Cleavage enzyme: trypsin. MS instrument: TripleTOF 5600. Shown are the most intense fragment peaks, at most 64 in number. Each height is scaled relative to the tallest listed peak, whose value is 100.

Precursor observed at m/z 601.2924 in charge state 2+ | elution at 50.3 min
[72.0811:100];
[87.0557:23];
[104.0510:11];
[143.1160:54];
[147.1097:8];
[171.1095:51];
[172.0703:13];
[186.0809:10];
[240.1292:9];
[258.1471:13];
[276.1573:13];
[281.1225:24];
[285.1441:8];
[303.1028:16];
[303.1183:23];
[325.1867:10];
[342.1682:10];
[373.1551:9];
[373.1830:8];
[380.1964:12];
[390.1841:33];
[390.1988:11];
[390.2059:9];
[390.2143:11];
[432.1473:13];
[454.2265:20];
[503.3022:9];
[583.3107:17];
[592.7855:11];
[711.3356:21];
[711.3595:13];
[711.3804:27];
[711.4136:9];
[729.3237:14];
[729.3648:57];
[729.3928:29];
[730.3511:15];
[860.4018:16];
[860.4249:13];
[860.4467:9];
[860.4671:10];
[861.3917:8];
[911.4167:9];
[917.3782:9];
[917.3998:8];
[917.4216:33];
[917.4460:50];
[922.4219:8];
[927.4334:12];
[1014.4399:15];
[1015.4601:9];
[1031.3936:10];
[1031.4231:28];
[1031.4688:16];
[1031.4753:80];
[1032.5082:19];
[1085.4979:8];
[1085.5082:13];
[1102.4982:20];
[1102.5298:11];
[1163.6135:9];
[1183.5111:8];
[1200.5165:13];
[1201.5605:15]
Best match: VANGMEPLNEK
ID confidence: firm
Explained intensity: 53%
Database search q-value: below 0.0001
Source protein: Protein RecA (recA, A5VIW7)
Position in protein: 324-334
Neutral mass: 1200.570 Da
Fragment ions:
[72.0811:100] = imm V;
[87.0557:23] = imm N;
[104.0510:11] = imm M;
[143.1160:54] = a2+;
[147.1097:8] = y1+;
[171.1095:51] = b2+;
[172.0703:13] = int NG;
[186.0809:10] = unknown;
[240.1292:9] = unknown;
[258.1471:13] = y2-H2O+;
[276.1573:13] = y2+;
[281.1225:24] = unknown;
[285.1441:8] = unknown;
[303.1028:16] = unknown;
[303.1183:23] = unknown;
[325.1867:10] = int PLN;
[342.1682:10] = b4+;
[373.1551:9] = unknown;
[373.1830:8] = y3-NH3+;
[380.1964:12] = unknown;
[390.1841:33] = unknown;
[390.1988:11] = y3+;
[390.2059:9] = unknown;
[390.2143:11] = unknown;
[432.1473:13] = unknown;
[454.2265:20] = int EPLN;
[503.3022:9] = y4+;
[583.3107:17] = y5-NH3+;
[592.7855:11] = prec-NH3++;
[711.3356:21] = unknown;
[711.3595:13] = y6-H2O+;
[711.3804:27] = unknown;
[711.4136:9] = unknown;
[729.3237:14] = unknown;
[729.3648:57] = y6+;
[729.3928:29] = unknown;
[730.3511:15] = unknown;
[860.4018:16] = unknown;
[860.4249:13] = y7+;
[860.4467:9] = unknown;
[860.4671:10] = unknown;
[861.3917:8] = unknown;
[911.4167:9] = unknown;
[917.3782:9] = unknown;
[917.3998:8] = unknown;
[917.4216:33] = unknown;
[917.4460:50] = y8+;
[922.4219:8] = unknown;
[927.4334:12] = unknown;
[1014.4399:15] = y9-NH3+;
[1015.4601:9] = y9-NH3+ isotope;
[1031.3936:10] = unknown;
[1031.4231:28] = unknown;
[1031.4688:16] = unknown;
[1031.4753:80] = y9+;
[1032.5082:19] = unknown;
[1085.4979:8] = y10-NH3+;
[1085.5082:13] = unknown;
[1102.4982:20] = unknown;
[1102.5298:11] = y10+;
[1163.6135:9] = unknown;
[1183.5111:8] = unknown;
[1200.5165:13] = unknown;
[1201.5605:15] = unknown